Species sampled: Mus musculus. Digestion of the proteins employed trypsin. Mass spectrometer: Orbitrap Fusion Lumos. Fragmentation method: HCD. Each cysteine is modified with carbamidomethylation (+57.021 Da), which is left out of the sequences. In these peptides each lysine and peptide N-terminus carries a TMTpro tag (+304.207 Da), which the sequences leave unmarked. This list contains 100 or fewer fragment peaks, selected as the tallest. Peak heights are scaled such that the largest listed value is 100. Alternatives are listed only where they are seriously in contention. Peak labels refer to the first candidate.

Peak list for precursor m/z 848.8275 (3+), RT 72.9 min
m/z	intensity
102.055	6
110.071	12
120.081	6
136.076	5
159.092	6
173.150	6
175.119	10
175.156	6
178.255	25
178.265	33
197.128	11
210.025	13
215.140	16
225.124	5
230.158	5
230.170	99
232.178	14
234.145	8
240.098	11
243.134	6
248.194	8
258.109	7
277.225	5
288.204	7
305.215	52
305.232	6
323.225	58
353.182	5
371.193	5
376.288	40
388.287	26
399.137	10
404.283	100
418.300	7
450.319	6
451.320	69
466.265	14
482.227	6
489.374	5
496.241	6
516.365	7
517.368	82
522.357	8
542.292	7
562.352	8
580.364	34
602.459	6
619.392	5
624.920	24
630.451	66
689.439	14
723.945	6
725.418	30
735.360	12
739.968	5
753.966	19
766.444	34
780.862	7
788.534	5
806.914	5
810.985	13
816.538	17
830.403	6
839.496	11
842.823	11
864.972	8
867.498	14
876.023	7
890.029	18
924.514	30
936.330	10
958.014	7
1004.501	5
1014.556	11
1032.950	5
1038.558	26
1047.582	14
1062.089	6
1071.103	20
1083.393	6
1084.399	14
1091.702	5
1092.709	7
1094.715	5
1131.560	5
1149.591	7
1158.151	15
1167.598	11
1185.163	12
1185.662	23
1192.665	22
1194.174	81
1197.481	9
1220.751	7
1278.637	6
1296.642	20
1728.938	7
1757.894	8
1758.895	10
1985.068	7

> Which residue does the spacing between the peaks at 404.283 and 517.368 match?
Gap 113.085: leucine or isoleucine (L/I), residue mass 113.084.

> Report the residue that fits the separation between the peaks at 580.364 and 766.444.
The spacing of 186.080 matches tryptophan (W), whose residue mass is 186.079.

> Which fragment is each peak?
* 102.055 = E immonium
* 159.092 = W immonium
* 305.215 = tag ion
* 376.288 = a(1)
* 404.283 = b(1)
* 451.320 = y(1)
* 489.374 = a(2)
* 517.368 = b(2)
* 562.352 = y(2)-H2O
* 580.364 = y(2)
* 602.459 = a(3)
* 619.392 = internal-WK
* 624.920 = b(5)++
* 630.451 = b(3)
* 689.439 = b(6)++
* 753.966 = b(7)++
* 766.444 = y(3)
* 788.534 = a(4)
* 810.985 = b(8)++
* 816.538 = b(4)
* 839.496 = b(9)++
* 842.823 = precursor-H2O+++
* 864.972 = y(9)++
* 867.498 = y(4)
* 924.514 = y(5)
* 958.014 = y(10)++
* 1014.556 = y(11)++
* 1038.558 = y(6)
* 1047.582 = b(12)++
* 1062.089 = y(12)-H2O++
* 1071.103 = y(12)++
* 1149.591 = y(7)-H2O
* 1167.598 = y(7)
* 1278.637 = y(8)-H2O
* 1296.642 = y(8)
* 1728.938 = y(9)

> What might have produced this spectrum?
VIIWKEENGTWEK [99%]

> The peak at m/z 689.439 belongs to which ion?
The peak at m/z 689.439 is b(6)++: the first 6 residues (VIIWKE), charge 2+.